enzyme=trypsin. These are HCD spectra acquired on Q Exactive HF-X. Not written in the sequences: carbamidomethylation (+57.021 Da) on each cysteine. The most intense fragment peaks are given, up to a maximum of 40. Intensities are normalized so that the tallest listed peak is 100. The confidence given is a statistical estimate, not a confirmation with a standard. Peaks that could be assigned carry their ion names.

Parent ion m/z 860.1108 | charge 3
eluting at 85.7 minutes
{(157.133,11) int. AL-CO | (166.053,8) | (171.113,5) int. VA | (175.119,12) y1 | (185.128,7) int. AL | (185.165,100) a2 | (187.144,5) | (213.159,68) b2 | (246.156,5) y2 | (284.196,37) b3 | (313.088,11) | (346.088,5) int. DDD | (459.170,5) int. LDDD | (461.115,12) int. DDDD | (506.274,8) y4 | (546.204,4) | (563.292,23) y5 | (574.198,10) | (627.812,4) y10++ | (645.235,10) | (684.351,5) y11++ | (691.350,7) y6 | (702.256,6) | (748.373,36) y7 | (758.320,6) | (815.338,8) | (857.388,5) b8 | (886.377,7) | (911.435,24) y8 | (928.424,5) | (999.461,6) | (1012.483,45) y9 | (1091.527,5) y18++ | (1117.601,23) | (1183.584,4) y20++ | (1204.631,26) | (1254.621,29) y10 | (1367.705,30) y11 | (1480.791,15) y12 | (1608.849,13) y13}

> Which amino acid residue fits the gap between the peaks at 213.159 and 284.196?
The gap is 71.037, which matches alanine (A), residue mass 71.037.

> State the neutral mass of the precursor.
2577.311 Da, i.e. (m/z − 1.00728) × 3.

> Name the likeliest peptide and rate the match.
IVALDDDDIQILK(+114.04)TYGQGPYAR
Match confidence: 99%

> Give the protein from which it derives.
26s proteasome subunit p45 (A0A0F7SPT5), residues 22 to 43.

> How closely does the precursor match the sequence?
The theoretical m/z is 860.1098, which gives an error of +1.2 ppm.

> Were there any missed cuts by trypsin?
No missed sites.

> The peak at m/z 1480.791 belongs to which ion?
The m/z 1480.791 peak is y12, meaning the last 12 residues (ILKTYGQGPYAR), charge 1+.